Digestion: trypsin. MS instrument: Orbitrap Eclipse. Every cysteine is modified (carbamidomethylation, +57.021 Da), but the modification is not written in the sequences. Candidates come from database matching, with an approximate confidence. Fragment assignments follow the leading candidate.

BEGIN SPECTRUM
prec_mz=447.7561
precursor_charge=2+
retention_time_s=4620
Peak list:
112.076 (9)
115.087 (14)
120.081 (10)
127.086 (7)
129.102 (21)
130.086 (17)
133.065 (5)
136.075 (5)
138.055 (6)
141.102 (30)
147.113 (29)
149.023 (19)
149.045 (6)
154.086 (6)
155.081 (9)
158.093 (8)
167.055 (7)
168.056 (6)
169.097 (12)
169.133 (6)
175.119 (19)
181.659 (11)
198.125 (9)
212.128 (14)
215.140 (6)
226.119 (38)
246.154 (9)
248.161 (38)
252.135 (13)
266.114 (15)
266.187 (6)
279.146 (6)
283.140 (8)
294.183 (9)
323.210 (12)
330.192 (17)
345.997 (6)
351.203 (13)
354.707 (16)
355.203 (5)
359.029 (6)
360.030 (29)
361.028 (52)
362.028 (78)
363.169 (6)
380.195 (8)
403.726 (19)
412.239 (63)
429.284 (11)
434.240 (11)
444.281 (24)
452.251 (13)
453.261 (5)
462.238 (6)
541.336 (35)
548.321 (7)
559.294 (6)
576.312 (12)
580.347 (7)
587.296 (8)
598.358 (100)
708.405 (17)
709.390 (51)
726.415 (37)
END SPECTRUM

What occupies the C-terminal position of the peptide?
Lysine, symbol K.

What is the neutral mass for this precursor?
893.498 Da, from (m/z − 1.00728) × 2.

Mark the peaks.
{"147.113": "y1", "248.161": "y2", "444.281": "y4", "541.336": "y5", "598.358": "y6", "726.415": "y7", "412.239": "y8^2", "169.097": "b2", "129.102": "y1-H2O", "130.086": "y1-NH3", "580.347": "y6-H2O", "708.405": "y7-H2O", "709.390": "y7-NH3", "354.707": "y7-H2O^2", "403.726": "y8-NH3^2", "279.146": "b3-H2O", "141.102": "a2", "127.086": "internal GP-CO", "155.081": "internal GP", "198.125": "internal PQ-CO", "226.119": "internal PQ", "252.135": "internal GPP", "283.140": "internal PQG", "294.183": "internal PPV", "351.203": "internal GPPV", "380.195": "internal PQGP", "576.312": "internal PQGPPV"}

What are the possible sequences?
APQGPPVTK (0.99)

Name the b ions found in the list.
b2.